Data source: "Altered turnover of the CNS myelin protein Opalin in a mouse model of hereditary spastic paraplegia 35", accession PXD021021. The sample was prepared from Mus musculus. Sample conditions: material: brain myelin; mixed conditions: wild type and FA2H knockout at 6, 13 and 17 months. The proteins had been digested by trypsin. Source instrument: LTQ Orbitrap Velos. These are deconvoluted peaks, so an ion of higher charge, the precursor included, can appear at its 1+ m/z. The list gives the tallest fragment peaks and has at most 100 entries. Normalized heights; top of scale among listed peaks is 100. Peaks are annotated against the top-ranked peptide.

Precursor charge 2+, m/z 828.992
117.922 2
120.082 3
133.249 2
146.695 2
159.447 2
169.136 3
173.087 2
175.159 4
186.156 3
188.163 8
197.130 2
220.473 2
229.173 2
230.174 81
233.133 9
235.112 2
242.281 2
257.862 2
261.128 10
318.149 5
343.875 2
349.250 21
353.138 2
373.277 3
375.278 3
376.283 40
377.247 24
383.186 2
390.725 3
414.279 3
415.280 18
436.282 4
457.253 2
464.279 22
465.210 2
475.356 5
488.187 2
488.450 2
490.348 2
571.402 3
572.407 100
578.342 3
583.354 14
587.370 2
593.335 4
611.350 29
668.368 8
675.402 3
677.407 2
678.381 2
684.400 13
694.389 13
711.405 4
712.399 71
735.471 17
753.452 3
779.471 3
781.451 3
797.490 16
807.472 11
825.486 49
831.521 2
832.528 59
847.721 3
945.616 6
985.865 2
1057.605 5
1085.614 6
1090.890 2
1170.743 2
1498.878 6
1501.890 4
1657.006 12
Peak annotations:
* 376.28 = y1 +K(tmt)
* 475.36 = y2 +V
* 572.41 = y3 +P
* 735.47 = y4 +Y
* 832.53 = y5 +P
* 945.62 = y6 +L
* 377.25 = b1 +(tmt)-F
* 464.28 = b2 +S
* 611.35 = b3 +F
* 712.40 = b4 +T
* 825.49 = b5 +L
* 1085.61 = b7 +PY
* 593.34 = b3-H2O
* 694.39 = b4-H2O
* 807.47 = b5-H2O
* 349.25 = a1
* 436.28 = a2
* 583.35 = a3
* 684.40 = a4
* 797.49 = a5
* 1057.61 = a7
* 1657.01 = prec
* 233.13 = internal PY-CO
* 235.11 = internal SF
* 261.13 = internal PY
* 457.25 = internal PYPV
* 120.08 = immonium F
* 230.17 = cleaved tag
Possible sequences:
1) (tmt)-FSFTLPYPVK(tmt) (prob. 99%)
Molecular formula: C77[13C]8H127N13[15N]2O18 | Share of listed intensity explained: 82% | Bonds covered: 9 of 9 | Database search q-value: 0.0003 | Protein's organism: Mus musculus | Observed mass: 1655.969 Da | Order taken from the database: none